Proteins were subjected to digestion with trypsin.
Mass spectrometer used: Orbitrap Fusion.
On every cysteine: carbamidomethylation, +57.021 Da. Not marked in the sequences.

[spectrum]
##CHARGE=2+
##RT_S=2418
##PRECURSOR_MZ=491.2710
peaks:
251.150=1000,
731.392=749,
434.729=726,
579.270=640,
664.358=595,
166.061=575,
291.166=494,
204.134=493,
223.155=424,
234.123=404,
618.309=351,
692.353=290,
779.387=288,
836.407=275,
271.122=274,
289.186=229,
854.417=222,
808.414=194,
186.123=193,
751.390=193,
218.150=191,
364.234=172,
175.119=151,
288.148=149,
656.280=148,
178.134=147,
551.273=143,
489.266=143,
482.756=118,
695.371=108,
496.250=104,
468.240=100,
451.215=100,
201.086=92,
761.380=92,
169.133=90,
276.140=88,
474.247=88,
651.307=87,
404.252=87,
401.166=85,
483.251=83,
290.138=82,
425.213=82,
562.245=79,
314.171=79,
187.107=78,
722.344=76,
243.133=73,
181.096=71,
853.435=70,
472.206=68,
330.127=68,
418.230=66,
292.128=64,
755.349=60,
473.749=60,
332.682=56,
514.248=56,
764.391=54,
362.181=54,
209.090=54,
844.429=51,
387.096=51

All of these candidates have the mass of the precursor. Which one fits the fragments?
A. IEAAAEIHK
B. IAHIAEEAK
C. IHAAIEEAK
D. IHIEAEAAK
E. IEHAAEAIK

Option D: IHIEAEAAK.

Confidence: 0.99
Peaks accounted for: 218.15 -> y2; 289.19 -> y3; 418.23 -> y4; 489.27 -> y5; 618.31 -> y6; 731.39 -> y7; 434.73 -> y8²⁺; 251.15 -> b2; 364.23 -> b3; 764.39 -> b7; 223.16 -> a2; 482.76 -> precursor-NH3²⁺; 314.17 -> internal IEA; 330.13 -> internal EAE; 401.17 -> internal EAEA
Probable second peptide in the scan: MRYQISGK, 2+, precursor 491.76. Ions: 204.13 -> y2; 288.15 -> b2; 291.17 -> y3; 404.25 -> y4; 451.22 -> b3; 579.27 -> b4; 692.35 -> b5; 695.37 -> y6; 779.39 -> b6; 836.41 -> b7